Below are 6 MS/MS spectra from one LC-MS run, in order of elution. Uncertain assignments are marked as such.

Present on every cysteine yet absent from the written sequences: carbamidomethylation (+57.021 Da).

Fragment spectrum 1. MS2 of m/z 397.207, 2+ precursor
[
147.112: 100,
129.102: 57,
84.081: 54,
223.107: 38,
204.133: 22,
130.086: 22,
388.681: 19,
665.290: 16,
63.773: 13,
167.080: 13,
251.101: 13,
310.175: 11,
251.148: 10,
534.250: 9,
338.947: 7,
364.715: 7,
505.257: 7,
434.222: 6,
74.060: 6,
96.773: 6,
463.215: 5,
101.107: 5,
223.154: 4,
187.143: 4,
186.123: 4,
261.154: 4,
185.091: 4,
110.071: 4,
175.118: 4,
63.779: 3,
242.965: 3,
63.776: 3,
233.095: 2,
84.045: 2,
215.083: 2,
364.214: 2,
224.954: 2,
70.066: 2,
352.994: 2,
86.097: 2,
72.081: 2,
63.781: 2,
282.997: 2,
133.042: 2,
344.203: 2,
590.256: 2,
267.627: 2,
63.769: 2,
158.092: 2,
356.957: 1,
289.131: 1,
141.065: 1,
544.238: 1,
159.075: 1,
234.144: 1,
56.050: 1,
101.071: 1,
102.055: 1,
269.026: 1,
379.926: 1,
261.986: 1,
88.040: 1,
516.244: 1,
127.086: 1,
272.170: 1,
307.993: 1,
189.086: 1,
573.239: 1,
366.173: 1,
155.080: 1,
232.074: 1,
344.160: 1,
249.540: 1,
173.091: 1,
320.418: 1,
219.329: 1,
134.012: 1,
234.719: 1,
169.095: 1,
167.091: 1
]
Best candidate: unassigned

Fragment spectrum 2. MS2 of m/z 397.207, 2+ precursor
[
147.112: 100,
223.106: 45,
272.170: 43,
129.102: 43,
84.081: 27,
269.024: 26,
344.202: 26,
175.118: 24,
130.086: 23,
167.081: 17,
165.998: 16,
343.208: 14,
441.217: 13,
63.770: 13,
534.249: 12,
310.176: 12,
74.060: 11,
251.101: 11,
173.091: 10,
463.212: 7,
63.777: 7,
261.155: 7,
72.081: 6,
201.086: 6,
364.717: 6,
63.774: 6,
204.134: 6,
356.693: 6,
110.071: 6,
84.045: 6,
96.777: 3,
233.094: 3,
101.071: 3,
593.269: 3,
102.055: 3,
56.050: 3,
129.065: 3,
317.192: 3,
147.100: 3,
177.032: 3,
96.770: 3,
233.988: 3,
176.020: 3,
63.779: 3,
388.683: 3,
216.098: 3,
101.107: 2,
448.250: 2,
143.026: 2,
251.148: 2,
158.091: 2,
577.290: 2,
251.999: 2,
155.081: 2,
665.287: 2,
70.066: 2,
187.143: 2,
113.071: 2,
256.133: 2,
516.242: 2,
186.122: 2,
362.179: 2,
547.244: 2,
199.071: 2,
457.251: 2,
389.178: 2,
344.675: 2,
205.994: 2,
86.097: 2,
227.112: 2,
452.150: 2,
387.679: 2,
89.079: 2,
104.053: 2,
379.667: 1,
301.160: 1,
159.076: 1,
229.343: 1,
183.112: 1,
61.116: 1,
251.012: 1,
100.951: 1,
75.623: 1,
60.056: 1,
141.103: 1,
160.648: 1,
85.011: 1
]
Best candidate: no confident match

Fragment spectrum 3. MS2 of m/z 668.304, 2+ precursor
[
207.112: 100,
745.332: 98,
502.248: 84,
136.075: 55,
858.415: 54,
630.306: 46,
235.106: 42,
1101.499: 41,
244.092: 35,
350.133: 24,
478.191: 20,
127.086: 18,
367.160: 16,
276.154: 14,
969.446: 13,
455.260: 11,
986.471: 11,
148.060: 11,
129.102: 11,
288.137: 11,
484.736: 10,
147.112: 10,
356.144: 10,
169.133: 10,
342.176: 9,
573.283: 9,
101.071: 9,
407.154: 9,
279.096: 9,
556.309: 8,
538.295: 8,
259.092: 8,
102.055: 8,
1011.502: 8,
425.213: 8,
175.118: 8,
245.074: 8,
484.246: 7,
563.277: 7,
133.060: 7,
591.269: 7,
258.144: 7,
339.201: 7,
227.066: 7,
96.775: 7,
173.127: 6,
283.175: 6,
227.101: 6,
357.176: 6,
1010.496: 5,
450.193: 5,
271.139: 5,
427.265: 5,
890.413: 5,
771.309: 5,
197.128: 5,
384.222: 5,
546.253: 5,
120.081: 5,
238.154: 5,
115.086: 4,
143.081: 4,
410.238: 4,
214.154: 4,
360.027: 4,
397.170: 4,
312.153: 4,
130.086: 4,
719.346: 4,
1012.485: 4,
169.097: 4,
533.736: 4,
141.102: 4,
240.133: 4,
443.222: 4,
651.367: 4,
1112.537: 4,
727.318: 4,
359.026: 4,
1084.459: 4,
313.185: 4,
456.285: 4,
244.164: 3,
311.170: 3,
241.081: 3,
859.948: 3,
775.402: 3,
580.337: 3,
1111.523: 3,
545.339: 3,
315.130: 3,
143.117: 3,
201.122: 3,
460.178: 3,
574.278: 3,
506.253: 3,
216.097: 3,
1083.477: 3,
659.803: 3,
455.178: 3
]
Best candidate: none found

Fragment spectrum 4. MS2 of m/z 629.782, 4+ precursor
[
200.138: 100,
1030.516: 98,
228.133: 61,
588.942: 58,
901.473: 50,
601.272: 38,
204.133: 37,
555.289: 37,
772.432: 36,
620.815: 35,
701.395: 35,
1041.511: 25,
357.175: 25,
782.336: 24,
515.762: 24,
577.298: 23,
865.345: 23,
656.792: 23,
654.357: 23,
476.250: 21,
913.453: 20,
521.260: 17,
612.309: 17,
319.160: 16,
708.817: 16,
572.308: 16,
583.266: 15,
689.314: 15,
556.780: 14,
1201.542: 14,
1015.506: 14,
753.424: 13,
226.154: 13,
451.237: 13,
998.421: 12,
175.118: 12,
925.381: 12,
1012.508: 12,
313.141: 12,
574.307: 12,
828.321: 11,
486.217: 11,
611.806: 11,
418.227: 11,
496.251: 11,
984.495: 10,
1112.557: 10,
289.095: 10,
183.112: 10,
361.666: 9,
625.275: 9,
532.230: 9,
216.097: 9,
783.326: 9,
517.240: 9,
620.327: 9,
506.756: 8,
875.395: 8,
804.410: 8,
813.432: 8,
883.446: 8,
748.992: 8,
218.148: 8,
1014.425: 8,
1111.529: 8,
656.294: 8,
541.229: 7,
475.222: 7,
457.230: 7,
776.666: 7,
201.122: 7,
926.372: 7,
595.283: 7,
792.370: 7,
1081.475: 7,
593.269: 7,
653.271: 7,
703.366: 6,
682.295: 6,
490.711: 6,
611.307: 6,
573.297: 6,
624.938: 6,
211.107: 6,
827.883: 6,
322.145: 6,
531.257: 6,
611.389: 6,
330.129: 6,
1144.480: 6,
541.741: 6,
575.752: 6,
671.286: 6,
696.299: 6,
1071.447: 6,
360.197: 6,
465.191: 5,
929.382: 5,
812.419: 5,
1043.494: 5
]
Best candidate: no reliable match

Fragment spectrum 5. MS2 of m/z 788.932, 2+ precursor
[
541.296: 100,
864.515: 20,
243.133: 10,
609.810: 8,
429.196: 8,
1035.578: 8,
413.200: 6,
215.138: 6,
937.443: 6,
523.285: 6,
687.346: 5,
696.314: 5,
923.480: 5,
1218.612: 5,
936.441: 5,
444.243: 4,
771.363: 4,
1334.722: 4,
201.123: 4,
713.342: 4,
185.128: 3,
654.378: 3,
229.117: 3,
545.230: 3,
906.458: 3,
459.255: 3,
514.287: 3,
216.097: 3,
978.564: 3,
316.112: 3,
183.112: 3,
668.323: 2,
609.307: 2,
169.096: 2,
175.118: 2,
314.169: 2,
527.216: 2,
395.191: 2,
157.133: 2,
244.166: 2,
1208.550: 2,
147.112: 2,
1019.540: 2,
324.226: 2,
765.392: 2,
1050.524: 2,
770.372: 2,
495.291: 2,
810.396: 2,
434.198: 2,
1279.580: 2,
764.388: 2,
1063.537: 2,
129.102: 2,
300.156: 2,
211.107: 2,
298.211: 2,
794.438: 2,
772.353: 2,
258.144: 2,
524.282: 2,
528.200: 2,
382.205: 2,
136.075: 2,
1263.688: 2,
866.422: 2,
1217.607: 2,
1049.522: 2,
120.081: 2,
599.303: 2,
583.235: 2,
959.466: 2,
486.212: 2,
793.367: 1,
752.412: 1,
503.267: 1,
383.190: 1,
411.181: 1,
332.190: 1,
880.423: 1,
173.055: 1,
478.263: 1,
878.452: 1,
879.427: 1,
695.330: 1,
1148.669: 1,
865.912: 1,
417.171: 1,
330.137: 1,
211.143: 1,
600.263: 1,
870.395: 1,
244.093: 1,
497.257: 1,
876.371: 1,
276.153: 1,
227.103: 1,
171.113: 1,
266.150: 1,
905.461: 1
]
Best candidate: no reliable match

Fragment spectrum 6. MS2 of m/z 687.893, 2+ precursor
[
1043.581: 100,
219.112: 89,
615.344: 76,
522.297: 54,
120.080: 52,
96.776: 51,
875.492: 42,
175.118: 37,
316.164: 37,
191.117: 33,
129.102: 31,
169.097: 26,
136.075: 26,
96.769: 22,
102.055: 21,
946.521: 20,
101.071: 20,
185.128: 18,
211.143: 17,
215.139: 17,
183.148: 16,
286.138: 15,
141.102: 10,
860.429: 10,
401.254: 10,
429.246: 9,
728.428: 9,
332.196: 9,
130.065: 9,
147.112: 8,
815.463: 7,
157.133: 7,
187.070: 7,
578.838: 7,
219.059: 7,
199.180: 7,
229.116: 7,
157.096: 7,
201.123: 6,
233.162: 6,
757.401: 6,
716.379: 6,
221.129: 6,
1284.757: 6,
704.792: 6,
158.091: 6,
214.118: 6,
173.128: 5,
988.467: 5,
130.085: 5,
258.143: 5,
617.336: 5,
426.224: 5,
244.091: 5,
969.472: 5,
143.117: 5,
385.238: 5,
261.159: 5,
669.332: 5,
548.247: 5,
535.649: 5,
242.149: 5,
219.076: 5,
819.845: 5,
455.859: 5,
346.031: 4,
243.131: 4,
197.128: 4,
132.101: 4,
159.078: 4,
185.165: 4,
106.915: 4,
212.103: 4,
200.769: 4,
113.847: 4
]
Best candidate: no peptide assigned

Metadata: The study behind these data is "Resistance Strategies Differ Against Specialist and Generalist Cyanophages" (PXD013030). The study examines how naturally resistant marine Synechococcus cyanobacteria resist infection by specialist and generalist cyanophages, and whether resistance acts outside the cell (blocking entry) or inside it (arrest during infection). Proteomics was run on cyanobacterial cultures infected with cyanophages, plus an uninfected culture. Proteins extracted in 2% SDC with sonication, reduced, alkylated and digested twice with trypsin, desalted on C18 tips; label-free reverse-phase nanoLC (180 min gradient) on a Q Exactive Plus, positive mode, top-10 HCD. Recorded for this sample: organism: Synechococcus; treatment: cyanophage infection. Peptides were generated by digestion with trypsin. Precursor fragmentation: HCD.